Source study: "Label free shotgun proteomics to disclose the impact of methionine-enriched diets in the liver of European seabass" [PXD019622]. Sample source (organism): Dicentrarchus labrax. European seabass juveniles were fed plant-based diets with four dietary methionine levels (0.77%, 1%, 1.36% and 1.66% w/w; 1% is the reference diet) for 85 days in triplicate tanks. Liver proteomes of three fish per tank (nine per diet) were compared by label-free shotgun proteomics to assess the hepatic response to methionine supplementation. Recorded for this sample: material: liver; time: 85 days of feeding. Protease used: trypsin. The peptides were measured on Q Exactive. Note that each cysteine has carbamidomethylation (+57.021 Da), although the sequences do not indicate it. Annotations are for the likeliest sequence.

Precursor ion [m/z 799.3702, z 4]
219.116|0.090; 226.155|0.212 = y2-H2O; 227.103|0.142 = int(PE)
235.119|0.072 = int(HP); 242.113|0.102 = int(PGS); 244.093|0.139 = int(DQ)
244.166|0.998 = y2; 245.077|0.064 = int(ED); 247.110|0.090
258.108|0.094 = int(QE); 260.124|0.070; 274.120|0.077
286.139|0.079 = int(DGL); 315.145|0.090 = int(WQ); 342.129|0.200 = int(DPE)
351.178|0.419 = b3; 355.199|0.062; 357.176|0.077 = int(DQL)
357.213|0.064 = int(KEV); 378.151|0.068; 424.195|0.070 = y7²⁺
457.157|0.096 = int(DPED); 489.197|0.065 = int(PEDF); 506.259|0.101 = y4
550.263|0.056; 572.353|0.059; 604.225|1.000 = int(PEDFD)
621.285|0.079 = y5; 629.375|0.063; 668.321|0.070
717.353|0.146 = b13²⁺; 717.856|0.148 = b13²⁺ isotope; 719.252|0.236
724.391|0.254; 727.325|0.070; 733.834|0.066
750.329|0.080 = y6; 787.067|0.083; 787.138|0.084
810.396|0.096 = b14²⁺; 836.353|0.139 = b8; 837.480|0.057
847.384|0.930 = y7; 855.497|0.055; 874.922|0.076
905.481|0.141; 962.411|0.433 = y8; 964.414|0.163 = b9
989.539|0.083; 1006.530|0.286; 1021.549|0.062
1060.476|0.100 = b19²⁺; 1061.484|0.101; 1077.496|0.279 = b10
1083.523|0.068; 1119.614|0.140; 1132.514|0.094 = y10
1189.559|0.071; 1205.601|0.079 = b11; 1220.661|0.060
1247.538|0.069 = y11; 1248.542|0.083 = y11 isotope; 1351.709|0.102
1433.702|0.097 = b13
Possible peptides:
* VNHPGSEDQLKEVWQEADGLDPEDFDPK, probability 0.99
Calculated mass: 3193.4476 Da; Precursor mass error: +1.3 ppm; Explained intensity: 72%; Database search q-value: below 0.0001; Measured neutral mass: 3193.452 Da; Residues whose order the peaks leave open: V1-H3, P4-D8, E12-V13, Q15-A17, F25-D26, P27-K28